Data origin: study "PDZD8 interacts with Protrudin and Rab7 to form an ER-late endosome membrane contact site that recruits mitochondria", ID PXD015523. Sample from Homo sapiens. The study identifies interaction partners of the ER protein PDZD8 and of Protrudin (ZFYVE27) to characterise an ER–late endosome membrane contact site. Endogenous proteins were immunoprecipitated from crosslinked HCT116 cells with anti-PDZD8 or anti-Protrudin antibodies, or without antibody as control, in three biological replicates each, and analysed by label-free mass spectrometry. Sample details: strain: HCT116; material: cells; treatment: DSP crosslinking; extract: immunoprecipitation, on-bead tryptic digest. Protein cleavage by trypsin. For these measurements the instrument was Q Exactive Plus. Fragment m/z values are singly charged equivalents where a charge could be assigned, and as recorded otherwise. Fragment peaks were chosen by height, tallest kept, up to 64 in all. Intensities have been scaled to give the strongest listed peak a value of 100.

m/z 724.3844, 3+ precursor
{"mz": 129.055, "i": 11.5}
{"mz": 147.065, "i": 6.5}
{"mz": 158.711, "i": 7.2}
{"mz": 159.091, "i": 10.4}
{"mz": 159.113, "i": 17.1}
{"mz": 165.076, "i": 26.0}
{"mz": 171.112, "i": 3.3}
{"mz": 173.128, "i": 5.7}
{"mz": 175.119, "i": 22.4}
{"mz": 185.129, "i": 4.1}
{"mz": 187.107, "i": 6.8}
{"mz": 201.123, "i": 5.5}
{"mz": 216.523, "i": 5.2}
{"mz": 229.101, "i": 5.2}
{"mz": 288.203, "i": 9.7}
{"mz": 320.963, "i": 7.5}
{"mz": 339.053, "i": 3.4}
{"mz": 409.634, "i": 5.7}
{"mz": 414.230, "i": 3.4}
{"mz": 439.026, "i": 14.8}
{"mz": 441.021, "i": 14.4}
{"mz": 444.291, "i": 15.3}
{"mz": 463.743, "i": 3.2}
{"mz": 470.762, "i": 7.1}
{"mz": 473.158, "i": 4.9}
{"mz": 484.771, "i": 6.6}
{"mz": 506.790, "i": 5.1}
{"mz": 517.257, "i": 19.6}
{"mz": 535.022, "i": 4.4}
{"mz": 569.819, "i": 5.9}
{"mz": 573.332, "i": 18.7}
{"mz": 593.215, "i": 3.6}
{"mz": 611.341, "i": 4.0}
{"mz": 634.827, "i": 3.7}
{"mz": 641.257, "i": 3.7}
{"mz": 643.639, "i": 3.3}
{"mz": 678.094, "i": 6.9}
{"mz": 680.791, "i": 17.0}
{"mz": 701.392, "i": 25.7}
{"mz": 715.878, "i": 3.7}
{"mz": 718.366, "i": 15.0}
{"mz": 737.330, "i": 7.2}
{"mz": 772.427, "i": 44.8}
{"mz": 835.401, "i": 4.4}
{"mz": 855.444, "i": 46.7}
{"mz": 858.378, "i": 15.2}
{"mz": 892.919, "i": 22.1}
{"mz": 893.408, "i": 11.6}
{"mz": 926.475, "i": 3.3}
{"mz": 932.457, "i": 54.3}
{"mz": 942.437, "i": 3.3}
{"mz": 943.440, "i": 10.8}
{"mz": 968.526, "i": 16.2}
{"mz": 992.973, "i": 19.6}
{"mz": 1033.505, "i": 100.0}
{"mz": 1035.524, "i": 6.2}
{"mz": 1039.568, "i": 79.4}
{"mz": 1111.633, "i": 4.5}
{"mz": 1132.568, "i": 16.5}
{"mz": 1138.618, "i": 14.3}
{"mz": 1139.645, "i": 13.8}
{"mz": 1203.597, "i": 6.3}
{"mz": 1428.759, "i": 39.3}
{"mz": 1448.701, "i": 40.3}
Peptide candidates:
1) LWRQDGVLAVTC[Carbamidomethyl]AQEGVIR (confidence 0.99)
Theoretical neutral mass: 2170.1317 Da; Error: -0.2 ppm; Backbone bonds with an ion: 11 of 18; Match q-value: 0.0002; Protein match: Acyl-coenzyme A thioesterase 8 (ACOT8, O14734); Residues whose order the peaks leave open: L1-V7, G16-V17
Assignments:
- 175.119: y1
- 288.203: y2
- 444.291: y4
- 573.332: y5
- 701.392: y6
- 772.427: y7
- 932.457: y8
- 1033.505: y9
- 517.257: y9++
- 1132.568: y10
- 855.444: b7
- 968.526: b8
- 484.771: b8++
- 1039.568: b9
- 569.819: b10++
- 611.341: b11-H2O++
- 171.112: internal AV
- 173.128: internal VT-CO
- 185.129: internal LA
- 201.123: internal VT
- 159.091: imm. W